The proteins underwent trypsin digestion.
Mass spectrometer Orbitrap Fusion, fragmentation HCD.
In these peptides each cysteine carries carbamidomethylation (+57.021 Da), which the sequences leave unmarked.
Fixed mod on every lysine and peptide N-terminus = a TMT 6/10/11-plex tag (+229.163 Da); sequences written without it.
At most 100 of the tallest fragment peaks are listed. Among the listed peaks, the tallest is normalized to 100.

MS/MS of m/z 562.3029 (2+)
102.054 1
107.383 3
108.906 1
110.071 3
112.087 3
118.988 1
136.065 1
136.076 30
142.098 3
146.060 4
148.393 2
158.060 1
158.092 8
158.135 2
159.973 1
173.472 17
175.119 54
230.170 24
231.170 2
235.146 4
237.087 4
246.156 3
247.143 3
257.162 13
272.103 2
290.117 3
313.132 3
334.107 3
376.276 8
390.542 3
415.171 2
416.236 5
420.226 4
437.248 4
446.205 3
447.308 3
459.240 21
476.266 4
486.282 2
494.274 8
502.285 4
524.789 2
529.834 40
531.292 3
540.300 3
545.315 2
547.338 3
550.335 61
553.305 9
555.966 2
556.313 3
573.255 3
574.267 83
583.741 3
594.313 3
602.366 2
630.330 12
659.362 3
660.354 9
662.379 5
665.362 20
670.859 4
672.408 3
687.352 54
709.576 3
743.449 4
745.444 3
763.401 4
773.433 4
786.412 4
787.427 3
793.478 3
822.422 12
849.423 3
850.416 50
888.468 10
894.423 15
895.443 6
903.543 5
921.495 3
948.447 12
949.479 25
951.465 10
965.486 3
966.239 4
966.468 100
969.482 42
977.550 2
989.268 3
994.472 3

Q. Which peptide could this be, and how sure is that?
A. {"GGDDLYVR": "good, 90%"}

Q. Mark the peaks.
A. 175.12 (y1); 437.25 (y3); 550.34 (y4); 665.36 (y5); 459.24 (b3); 574.27 (b4); 687.35 (b5); 850.42 (b6); 949.48 (b7); 158.09 (y1-17); 257.16 (y2-17); 420.23 (y3-17); 822.42 (a6); 112.09 (immonium R-17); 136.08 (immonium Y); 230.17 (whole tag)

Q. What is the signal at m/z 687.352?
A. m/z 687.352 is assigned as b5, that is, the first 5 residues (GGDDL), charge 1+.